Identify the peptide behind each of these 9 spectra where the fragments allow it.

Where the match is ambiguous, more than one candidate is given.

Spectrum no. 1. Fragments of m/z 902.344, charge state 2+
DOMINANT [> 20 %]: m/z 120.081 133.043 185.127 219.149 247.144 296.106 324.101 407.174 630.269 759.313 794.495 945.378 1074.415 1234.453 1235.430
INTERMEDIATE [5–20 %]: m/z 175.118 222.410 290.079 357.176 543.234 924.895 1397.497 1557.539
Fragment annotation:
y1+ +R[+10.0083]: 185.13
y3+ +GD: 357.18
y5+ +GE: 543.23
y6+ +S: 630.27
y7+ +E: 759.31
y9+ +GE: 945.38
y10+ +E: 1074.42
y11+ +C[+57.0215]: 1234.45
y12+ +Y: 1397.50
y13+ +C[+57.0215]: 1557.54
b2+ +FV: 247.14
b3+ +C[+57.0215]: 407.17
a2+: 219.15
int. C[+57.0215]E: 290.08
int. C[+57.0215]Y-CO: 296.11
int. C[+57.0215]Y: 324.10
imm. F: 120.08
imm. C(cam): 133.04
Top hit: FVC[+57.0215]YC[+57.0215]EGEESGEGDR[+10.0083]
Probability correct: 0.99
PTMs: carbamidomethylation on C3, carbamidomethylation on C5 and a heavy SILAC label on R15
Molecular formula: C66[13C]6H104N16[15N]4O30S2
Monoisotopic mass: 1802.6751 Da
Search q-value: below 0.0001

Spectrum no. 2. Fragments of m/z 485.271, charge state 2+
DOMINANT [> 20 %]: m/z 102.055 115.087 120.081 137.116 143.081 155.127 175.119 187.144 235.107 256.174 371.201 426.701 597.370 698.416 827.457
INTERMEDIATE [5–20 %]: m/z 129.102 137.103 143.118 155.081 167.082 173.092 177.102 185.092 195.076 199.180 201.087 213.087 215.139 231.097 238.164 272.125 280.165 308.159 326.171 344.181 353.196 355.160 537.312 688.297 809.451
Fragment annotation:
y1+ +K[+8.0142]: 155.13
y2+ +T: 256.17
y3+ +D: 371.20
y5+ +II: 597.37
y6+ +T: 698.42
y7+ +E: 827.46
b2+ +AA: 143.08
b3+ +E: 272.13
y1-H2O+: 137.12
y2-H2O+: 238.16
y7-H2O+: 809.45
b4-H2O+: 355.16
a2+: 115.09
int. AE-CO: 173.09
int. TI-CO: 187.14
int. AE: 201.09
int. ET-H2O: 213.09
int. TI: 215.14
int. ET: 231.10
int. ETI-H2O: 326.17
int. ETI: 344.18
imm. E: 102.06
Top hit: AAETIIDTK[+8.0142]
Probability correct: 0.99
PTMs: a heavy SILAC label on K9
Molecular formula: C35[13C]6H72N8[15N]2O16
Monoisotopic mass: 968.5270 Da
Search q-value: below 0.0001

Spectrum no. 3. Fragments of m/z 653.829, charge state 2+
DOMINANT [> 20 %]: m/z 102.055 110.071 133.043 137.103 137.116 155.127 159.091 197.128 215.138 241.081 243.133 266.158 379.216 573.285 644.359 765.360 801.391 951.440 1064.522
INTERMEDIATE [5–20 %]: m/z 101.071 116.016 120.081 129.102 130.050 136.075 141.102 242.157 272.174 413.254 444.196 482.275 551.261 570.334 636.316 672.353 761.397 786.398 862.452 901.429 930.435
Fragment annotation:
y1+ +K[+8.0142]: 155.13
y2+ +S: 242.16
y3+ +H: 379.22
y5+ +QE: 636.32
y6+ +E: 765.36
y7+ +W: 951.44
y8+ +L: 1064.52
b2+ +IE: 243.13
y1-H2O+: 137.12
a2+: 215.14
imm. Q: 101.07
imm. E: 102.06
imm. H: 110.07
imm. W: 159.09
Top hit: IELWEQEHSK[+8.0142]
Probability correct: 0.99
PTMs: a heavy SILAC label on K10
Molecular formula: C52[13C]6H87N13[15N]2O19
Monoisotopic mass: 1305.6445 Da
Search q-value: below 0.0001

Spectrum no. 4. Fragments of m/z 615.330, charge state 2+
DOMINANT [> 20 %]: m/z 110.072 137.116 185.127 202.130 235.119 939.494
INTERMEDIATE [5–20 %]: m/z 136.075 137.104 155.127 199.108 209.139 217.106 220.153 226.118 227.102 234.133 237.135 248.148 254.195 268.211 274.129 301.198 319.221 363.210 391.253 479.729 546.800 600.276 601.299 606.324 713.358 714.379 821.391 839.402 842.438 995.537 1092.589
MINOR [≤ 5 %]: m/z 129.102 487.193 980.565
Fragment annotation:
y1+ +K[+8.0142]: 155.13
y2+ +V: 254.20
y3+ +H: 391.25
y9+: 995.54
y10+ +P: 1092.59
y10++: 546.80
b2+ +HP: 235.12
b8+: 839.40
y1-H2O+: 137.12
b2-H2O+: 217.11
b3-H2O+: 274.13
b8-H2O+: 821.39
b9-H2O++: 479.73
precursor-H2O++: 606.32
int. VH-CO: 209.14
int. VH: 237.14
imm. H: 110.07
Top hit: HPGSFDVVHVK[+8.0142]
Probability correct: 0.99
PTMs: a heavy SILAC label on K11
Molecular formula: C50[13C]6H84N14[15N]2O15
Monoisotopic mass: 1228.6444 Da
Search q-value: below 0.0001

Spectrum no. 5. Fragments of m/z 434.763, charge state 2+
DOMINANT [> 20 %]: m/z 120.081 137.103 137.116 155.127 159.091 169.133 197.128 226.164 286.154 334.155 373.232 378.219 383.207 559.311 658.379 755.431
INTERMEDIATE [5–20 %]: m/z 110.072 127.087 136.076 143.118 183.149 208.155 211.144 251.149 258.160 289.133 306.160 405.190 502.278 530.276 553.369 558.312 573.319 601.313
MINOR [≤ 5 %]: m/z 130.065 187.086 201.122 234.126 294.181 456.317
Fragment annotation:
y1+ +K[+8.0142]: 155.13
y2+ +A: 226.16
y3+ +F: 373.23
y4+ +W: 559.31
y5+ +V: 658.38
y6+ +P: 755.43
y6++: 378.22
b2+ +LP: 211.14
y1-H2O+: 137.12
y2-H2O+: 208.16
a2+: 183.15
int. PV-CO: 169.13
int. PV: 197.13
int. VW-CO: 258.16
int. VW: 286.15
int. WF-CO: 306.16
int. WF: 334.16
int. PVW: 383.21
int. WFA: 405.19
int. PVWF: 530.28
int. PVWFA: 601.31
imm. F: 120.08
imm. W: 159.09
Top hit: LPVWFAK[+8.0142]
Probability correct: 0.99
PTMs: a heavy SILAC label on K7
Molecular formula: C39[13C]6H65N7[15N]2O8
Monoisotopic mass: 867.5098 Da
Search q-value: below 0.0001

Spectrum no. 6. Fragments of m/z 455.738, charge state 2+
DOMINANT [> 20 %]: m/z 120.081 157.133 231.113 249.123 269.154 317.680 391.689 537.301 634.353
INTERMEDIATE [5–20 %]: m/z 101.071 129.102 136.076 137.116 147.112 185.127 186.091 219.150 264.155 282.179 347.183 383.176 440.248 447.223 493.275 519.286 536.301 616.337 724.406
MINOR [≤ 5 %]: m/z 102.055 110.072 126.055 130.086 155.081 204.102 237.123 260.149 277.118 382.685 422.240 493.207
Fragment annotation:
y1+ +R[+10.0083]: 185.13
y2+ +P: 282.18
y4+ +GT: 440.25
y5+ +P: 537.30
y5++: 269.15
y6+ +P: 634.35
y6++: 317.68
b2+ +EF: 277.12
y4-H2O+: 422.24
y5-H2O+: 519.29
y5-H2O++: 260.15
y6-H2O+: 616.34
a1+: 102.06
a2+: 249.12
precursor-NH3++: 447.22
int. PG: 155.08
imm. F: 120.08
Top hit: EFPPGTPR[+10.0083]
Probability correct: 0.98
PTMs: a heavy SILAC label on R8
Molecular formula: C35[13C]6H61N7[15N]4O12
Monoisotopic mass: 909.4584 Da
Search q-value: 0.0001

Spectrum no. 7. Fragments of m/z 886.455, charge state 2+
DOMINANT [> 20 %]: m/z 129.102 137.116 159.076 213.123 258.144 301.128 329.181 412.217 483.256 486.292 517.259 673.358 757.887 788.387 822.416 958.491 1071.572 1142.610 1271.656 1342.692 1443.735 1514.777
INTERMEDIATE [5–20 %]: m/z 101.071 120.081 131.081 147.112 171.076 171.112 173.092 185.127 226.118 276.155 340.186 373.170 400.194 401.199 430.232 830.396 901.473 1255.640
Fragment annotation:
y1+ +K: 147.11
y5+: 517.26
y6+ +R: 673.36
y7+ +D: 788.39
y8+ +L: 901.47
y9+ +G: 958.49
y10+ +L: 1071.57
y11+ +A: 1142.61
y12+ +E: 1271.66
y13+ +A: 1342.69
y14+ +T: 1443.74
y15+ +A: 1514.78
y15++: 757.89
b2+ +SA: 159.08
b3+ +V: 258.14
b4+ +A: 329.18
b5+ +T: 430.23
y1-H2O+: 129.10
b5-H2O+: 412.22
b6-H2O+: 483.26
a2+: 131.08
int. AV: 171.11
int. AT: 173.09
int. AL: 185.13
int. ATAE: 373.17
Top hit: SAVATAEALGLDRPASDK
Probability correct: 0.90
PTMs: none
Molecular formula: C74H126N22O28
Monoisotopic mass: 1770.9112 Da
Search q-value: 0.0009

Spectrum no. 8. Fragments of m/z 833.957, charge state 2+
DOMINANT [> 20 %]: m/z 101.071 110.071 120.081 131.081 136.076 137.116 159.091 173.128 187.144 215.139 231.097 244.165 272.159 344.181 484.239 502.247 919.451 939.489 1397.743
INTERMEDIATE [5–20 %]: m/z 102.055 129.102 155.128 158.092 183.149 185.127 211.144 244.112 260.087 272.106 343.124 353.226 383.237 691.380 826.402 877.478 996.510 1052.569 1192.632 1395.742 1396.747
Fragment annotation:
y3+ +HVK: 383.24
y7+: 826.40
y8+ +L: 939.49
y9+ +I: 1052.57
y12+ +TEL: 1395.74
b2+ +[+57.0215]-TL: 272.16
b4+ +TE: 502.25
y1-H2O+: 129.10
b4-H2O+: 484.24
a1+: 131.08
a2+: 244.17
int. LTE: 344.18
imm. Q: 101.07
imm. E: 102.06
imm. H: 110.07
y12+ iso1: 1396.75
y12+ iso2: 1397.74
Top hit: [+57.0215]-TLTELILDAQEHVK
Probability correct: 0.25
Lower-ranked matches: TLTE[+57.0215]LILDAQEHVK, probability 0.05

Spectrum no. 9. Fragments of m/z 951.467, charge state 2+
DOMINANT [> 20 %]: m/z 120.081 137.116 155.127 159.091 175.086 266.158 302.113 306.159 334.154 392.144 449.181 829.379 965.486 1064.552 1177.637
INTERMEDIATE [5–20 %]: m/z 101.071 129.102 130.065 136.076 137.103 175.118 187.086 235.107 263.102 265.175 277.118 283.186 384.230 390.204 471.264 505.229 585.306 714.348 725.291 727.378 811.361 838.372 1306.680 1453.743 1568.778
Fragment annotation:
y1+ +K[+8.0142]: 155.13
y2+ +Q: 283.19
y3+ +T: 384.23
y4+ +S: 471.26
y5+ +N: 585.31
y6+ +E: 714.35
y7+ +D: 829.38
y8+ +K[+8.0142]: 965.49
y9+ +V: 1064.55
y10+ +L: 1177.64
y11+ +E: 1306.68
y12+ +F: 1453.74
y12++: 727.38
y13+ +D: 1568.78
b2+ +FW: 334.15
b3+ +D: 449.18
b5+ +FE: 725.29
b6+ +L: 838.37
y1-H2O+: 137.12
y2-H2O+: 265.18
y2-NH3+: 266.16
y7-H2O+: 811.36
a2+: 306.16
int. DF-CO: 235.11
int. DF: 263.10
int. FE: 277.12
int. WD: 302.11
int. FEL: 390.20
int. DFE: 392.14
int. DFEL: 505.23
imm. Q: 101.07
imm. F: 120.08
imm. W: 159.09
Top hit: FWDFELVK[+8.0142]DENSTQK[+8.0142]
Probability correct: 0.99
PTMs: a heavy SILAC label on K8 and a heavy SILAC label on K15
Molecular formula: C74[13C]12H124N16[15N]4O28
Monoisotopic mass: 1900.9178 Da
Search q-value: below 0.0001

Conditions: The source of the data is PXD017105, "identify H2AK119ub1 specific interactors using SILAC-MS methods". Species: Homo sapiens. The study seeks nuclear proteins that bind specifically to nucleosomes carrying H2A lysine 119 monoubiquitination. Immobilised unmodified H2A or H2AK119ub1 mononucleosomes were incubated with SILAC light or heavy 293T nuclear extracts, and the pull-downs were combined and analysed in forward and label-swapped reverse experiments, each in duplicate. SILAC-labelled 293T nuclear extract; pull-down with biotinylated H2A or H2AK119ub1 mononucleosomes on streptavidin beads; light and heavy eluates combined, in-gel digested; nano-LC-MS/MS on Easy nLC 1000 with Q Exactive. Sample details: strain: HEK293T; material: nuclear extract pull-down; extract: mononucleosome pull-down, in-gel digest; bait: H2AK119ub1 mononucleosome and unmodified H2A mononucleosome mixed. The enzyme used for digestion was trypsin. Recorded with HCD fragmentation (instrument: Q Exactive).